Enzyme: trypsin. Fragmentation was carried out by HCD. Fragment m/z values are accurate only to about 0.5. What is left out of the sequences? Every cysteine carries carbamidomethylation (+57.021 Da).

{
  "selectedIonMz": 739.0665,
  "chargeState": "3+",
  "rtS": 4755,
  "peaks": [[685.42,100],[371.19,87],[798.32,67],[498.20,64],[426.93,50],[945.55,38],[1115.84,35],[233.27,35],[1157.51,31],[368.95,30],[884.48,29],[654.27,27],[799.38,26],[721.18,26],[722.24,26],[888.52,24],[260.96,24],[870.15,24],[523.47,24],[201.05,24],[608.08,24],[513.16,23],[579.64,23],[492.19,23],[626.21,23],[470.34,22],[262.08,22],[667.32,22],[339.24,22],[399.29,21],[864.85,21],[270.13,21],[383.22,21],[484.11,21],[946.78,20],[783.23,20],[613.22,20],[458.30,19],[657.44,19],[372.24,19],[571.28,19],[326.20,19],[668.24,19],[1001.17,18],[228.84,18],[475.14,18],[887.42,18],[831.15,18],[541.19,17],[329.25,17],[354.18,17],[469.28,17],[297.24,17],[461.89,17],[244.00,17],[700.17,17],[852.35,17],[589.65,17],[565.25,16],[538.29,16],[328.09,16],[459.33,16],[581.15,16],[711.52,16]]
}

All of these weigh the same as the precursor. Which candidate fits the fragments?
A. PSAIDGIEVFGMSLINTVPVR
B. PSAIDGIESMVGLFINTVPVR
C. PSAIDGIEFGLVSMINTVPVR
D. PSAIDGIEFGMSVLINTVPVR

(B)
Matched b and y ion counts: 13 for A, 17 for B, 12 for C and 11 for D.

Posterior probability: 99%
Interpreted peaks:
685.42  y6
371.19  y3
798.32  y7
945.55  y8
1115.84  y10
1157.51  b12
654.27  b7
799.38  y7 M+1
608.08  y11²⁺
470.34  y4
667.32  y6-H2O
484.11  b5
783.23  b8
372.24  y3 M+1
571.28  y5
541.19  b6
354.18  y3-NH3
852.35  b9-H2O